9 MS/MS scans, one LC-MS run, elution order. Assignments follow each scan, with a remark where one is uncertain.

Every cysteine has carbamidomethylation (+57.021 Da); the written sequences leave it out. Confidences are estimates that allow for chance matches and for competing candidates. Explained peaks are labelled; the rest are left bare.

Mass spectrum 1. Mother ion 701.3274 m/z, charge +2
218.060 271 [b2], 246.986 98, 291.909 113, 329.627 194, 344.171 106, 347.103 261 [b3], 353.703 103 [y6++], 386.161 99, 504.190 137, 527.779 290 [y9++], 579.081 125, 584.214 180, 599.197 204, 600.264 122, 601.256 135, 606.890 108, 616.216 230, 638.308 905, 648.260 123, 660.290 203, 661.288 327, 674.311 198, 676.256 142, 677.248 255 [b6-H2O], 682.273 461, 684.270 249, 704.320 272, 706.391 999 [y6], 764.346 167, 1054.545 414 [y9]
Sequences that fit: {"CGEPNHPGIYTR via the M+1 peak": "55%"}
Observed mass: 1400.640 Da (M+1 peak)

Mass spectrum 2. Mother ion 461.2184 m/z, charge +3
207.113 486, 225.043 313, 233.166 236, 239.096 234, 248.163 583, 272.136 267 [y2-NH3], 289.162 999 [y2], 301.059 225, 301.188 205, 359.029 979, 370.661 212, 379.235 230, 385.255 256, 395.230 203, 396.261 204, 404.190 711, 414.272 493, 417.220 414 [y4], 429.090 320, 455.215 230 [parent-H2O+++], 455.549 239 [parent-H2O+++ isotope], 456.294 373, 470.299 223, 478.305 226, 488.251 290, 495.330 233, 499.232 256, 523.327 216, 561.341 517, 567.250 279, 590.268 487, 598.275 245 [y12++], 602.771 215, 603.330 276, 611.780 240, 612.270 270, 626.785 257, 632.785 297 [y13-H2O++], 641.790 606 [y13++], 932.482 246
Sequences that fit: {"VSSISVEGPAGANR, carrying a calcium ion in place of two protons (+37.947 Da) at an undetermined site": "40%"}
Observed mass: 1380.633 Da

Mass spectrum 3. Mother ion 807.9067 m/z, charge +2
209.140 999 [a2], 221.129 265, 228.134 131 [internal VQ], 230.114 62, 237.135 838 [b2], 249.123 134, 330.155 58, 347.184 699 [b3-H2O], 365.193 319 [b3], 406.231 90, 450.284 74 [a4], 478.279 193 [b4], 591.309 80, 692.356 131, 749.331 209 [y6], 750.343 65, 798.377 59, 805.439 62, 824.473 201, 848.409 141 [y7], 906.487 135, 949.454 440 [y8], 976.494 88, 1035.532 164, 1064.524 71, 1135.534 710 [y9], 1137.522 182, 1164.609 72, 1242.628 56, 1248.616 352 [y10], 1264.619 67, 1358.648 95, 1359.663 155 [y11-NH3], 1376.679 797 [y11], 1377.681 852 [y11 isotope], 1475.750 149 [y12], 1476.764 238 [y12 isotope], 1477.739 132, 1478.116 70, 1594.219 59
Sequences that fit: {"HVQIWTVNQATCR via the M+2 peak": "99%"}
Modifications: only the fixed ones
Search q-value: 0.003
Organism: Galleria mellonella
Observed mass: 1613.799 Da (M+2 peak)
Order not shown by the fragments: N8-R13

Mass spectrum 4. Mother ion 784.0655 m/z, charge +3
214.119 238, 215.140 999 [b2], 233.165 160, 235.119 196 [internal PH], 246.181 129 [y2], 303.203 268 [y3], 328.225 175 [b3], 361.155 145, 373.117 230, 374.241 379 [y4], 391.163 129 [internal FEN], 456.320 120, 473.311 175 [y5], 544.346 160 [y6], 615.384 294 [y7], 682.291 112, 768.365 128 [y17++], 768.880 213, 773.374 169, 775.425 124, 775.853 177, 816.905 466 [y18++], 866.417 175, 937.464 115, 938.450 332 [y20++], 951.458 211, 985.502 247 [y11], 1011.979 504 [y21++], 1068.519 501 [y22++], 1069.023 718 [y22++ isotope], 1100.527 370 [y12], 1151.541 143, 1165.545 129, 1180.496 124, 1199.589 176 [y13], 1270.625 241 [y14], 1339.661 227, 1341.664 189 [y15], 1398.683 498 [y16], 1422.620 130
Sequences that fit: {"TIIFENPHGAAVDSN(-17.03)ADAAVAGVK": "70%"}
Observed mass: 2349.175 Da

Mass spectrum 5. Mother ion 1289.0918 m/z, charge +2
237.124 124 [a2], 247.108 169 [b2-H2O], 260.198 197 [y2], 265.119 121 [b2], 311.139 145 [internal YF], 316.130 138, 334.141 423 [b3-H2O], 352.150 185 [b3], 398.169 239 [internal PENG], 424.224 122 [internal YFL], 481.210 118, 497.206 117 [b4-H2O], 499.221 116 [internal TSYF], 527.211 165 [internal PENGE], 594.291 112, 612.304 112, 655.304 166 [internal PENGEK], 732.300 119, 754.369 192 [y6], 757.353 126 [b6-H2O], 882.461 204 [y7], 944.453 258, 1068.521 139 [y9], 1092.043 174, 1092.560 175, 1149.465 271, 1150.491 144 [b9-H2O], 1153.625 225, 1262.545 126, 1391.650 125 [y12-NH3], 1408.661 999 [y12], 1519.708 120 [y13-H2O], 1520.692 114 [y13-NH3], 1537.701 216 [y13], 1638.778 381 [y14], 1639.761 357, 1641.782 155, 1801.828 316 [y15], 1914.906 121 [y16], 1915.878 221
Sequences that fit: {"YTSYFLYTEPENGEKSEYDLK via the M+1 peak": "98%"}
Modifications: none
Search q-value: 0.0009
Organism: Galleria mellonella
Observed mass: 2576.169 Da (M+1 peak)
Order not shown by the fragments: Y1-T2, Y4-F5, P10-N12, G13-E14, S16-D19, L20-K21

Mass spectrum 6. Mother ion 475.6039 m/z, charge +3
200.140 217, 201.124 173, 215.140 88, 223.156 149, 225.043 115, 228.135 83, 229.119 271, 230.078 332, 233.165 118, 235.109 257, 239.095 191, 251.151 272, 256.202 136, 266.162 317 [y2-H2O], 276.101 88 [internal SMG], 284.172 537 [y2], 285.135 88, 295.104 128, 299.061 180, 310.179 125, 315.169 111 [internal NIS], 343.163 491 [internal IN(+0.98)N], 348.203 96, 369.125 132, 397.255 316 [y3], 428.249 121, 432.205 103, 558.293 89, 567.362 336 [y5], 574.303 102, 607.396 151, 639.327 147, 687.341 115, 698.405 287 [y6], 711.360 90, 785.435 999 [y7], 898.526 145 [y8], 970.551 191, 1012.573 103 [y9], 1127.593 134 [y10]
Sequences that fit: {"AIIN(+0.98)NISMGLLHK": "80%", "AIINN(+0.98)ISMGLLHK": "20%"}
Positional isomers that this scan does not fully resolve.
Organism: Galleria mellonella
Observed mass: 1423.790 Da

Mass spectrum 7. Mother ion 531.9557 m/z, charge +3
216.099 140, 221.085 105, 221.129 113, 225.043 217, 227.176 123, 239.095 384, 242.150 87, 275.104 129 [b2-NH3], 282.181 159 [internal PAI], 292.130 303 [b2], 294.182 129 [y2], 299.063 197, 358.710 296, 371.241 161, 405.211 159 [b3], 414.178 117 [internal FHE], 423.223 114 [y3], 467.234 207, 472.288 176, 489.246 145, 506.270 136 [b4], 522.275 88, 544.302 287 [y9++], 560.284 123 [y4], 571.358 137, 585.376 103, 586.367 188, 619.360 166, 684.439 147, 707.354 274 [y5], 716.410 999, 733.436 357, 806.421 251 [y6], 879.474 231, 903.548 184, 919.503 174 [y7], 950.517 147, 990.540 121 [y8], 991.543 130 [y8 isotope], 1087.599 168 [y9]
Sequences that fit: {"YQLTPAIVFHEFK via the M+1 peak": "99%"}
Modifications: none
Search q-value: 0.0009
Organism: Galleria mellonella
Observed mass: 1592.845 Da (M+1 peak)
Order not shown by the fragments: Y1-Q2, F12-K13

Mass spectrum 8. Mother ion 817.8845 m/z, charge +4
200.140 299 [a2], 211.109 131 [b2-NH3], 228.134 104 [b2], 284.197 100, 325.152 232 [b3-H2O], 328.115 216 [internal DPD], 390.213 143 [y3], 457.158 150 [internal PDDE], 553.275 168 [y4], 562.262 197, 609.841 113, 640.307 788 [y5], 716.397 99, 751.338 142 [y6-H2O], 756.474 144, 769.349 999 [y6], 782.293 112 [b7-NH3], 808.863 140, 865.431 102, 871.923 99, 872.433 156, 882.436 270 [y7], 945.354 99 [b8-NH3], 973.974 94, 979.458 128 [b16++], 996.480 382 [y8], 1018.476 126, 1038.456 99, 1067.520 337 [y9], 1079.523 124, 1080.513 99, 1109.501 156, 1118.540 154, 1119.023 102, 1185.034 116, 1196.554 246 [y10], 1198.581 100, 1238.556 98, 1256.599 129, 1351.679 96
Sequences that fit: {"QVDPDDEYYKIGKEYNIEANIESYTNR via the M+2 peak": "50%", "QVDPDDEYYKIGKEYN(+0.98)IEANIESYTNR via the M+1 peak": "35%"}
The extra dalton could be deamidation or an isotope peak.
Organism: Galleria mellonella
Observed mass: 3267.509 Da (M+2 peak)

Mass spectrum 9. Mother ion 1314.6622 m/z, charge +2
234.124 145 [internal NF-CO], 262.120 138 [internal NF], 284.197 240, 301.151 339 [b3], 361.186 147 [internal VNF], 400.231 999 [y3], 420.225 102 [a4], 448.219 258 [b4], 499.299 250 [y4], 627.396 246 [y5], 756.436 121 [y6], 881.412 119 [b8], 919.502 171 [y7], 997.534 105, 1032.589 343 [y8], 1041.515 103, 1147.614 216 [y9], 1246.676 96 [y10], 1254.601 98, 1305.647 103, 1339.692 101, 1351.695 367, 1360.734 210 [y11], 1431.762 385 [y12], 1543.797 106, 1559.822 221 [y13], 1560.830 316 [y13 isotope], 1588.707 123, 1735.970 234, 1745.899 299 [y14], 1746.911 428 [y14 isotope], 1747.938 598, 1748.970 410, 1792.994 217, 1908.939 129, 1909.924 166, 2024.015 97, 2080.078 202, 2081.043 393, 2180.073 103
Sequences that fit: {"SVNFVGNYWQANVDLYEKVPQR via the M+2 peak": "70%", "SVNFVGN(+0.98)YWQANVDLYEKVPQR via the M+1 peak": "25%"}
The extra dalton could be deamidation or an isotope peak.
Organism: Galleria mellonella
Observed mass: 2627.310 Da (M+2 peak)

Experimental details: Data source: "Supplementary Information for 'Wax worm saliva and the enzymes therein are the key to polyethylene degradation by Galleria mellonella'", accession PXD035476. The sample is from Galleria mellonella. Conditions of this sample: material: saliva; time: larva; medium: beeswax. Enzyme used for proteolysis: trypsin. Instrument for these spectra: Q Exactive HF.